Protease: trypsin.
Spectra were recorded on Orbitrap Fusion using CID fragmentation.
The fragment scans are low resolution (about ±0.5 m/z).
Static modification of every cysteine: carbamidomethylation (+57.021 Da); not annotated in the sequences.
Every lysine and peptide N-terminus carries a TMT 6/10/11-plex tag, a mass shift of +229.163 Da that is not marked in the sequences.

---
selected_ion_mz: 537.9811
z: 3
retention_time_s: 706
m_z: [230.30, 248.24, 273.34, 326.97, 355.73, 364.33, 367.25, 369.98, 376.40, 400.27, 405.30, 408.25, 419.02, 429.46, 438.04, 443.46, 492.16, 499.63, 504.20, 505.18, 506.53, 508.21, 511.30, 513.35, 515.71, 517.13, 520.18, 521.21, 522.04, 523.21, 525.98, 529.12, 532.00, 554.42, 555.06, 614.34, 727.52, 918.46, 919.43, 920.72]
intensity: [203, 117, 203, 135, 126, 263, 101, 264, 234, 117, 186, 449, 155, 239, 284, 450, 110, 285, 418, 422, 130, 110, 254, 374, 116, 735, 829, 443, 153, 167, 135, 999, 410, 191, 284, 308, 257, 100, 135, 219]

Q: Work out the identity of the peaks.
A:
* 376.40 = y1
* 513.35 = y2
* 614.34 = y3
* 727.52 = y4
* 364.33 = y4^2+
* 438.04 = y5^2+
* 506.53 = y6^2+
* 555.06 = y7^2+
* 367.25 = b1
* 504.20 = b2
* 369.98 = b4^2+
* 443.46 = b5^2+
* 532.00 = precursor-18^3+

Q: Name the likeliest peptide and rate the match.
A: HHPHFLTHK (prob. 99%)

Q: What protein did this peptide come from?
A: Unconventional myosin-Ic (MYO1C, O00159), residues 519 to 527.